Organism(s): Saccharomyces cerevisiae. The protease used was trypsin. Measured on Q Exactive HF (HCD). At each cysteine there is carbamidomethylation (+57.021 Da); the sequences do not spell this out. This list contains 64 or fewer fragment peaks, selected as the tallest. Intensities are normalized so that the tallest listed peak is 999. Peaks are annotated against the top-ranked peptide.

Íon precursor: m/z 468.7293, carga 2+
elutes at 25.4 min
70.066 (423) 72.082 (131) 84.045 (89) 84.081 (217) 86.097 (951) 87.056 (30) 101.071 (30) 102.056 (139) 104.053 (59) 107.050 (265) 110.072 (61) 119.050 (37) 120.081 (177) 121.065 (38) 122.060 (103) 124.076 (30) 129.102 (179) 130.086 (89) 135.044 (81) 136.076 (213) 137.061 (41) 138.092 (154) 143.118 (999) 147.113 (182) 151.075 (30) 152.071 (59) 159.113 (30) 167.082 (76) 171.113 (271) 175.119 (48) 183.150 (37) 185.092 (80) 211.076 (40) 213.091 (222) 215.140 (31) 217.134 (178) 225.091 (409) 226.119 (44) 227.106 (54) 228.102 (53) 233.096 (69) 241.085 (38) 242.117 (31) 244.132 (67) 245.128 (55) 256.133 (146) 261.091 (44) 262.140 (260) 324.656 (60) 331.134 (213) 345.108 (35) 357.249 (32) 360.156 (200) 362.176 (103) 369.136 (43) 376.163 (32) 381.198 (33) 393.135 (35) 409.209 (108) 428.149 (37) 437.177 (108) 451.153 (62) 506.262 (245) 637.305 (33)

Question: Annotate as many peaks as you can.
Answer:
ion	m/z
y1	147.113
y2	262.140
y3	409.209
y4	506.262
y5	637.305
b2	171.113
y1-H2O	129.102
y1-NH3	130.086
y2-H2O	244.132
a2	143.118
int PF-CO	217.134
int EM-CO	233.096
int PF	245.128
int EM	261.091
int PFD	360.156
imm P	70.066
imm E-H2O	84.045
imm K-NH3	84.081
imm L/I	86.097
imm E	102.056
imm M	104.053
imm F	120.081

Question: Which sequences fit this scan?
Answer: GLEMPFDK, 0.99